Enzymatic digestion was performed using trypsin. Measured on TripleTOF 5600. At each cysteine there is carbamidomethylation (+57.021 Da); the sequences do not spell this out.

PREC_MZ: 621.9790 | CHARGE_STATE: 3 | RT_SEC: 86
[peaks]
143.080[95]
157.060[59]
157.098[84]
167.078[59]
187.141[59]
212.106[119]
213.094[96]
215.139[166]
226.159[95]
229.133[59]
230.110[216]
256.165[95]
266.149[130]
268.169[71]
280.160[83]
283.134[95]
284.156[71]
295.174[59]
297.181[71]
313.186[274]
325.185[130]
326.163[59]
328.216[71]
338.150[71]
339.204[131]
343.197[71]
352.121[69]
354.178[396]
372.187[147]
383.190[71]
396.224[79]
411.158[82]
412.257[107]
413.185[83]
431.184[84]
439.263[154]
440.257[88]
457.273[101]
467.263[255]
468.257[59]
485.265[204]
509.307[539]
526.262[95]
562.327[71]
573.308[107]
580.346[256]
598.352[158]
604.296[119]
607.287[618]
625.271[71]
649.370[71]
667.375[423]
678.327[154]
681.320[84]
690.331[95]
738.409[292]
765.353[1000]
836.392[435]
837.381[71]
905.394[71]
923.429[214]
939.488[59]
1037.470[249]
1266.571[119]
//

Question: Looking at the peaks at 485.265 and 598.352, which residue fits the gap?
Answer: The match is leucine or isoleucine (L/I): gap 113.087, residue mass 113.084.

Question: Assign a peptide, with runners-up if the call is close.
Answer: AAQTIITQNSASAPVS[+79.9663]PK (confident, 99%)

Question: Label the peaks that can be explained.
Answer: b2 (143.080) | y3-H3PO4 2+ (157.098) | internal TI (215.139) | y3-H3PO4 (313.186) | internal QTI-H2O (325.185) | internal QTI (343.197) | b4-H2O (354.178) | b4 (372.187) | y3 (411.158) | y4-H3PO4 (412.257) | a5 (457.273) | b5-H2O (467.263) | b5 (485.265) | y5-H3PO4 (509.307) | b6-H2O (580.346) | b6 (598.352) | y5 (607.287) | y12-NH3 2+ (625.271) | y7-H3PO4 (667.375) | y6 (678.327) | y13-H2O 2+ (681.320) | y13 2+ (690.331) | y8-H3PO4 (738.409) | y7 (765.353) | y8 (836.392) | y9 (923.429) | y10-H3PO4 (939.488) | y10 (1037.470) | y12 (1266.571)

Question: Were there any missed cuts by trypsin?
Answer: No.

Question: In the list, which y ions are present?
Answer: y3, y5, y6, y7, y8, y9, y10, y12 and y13.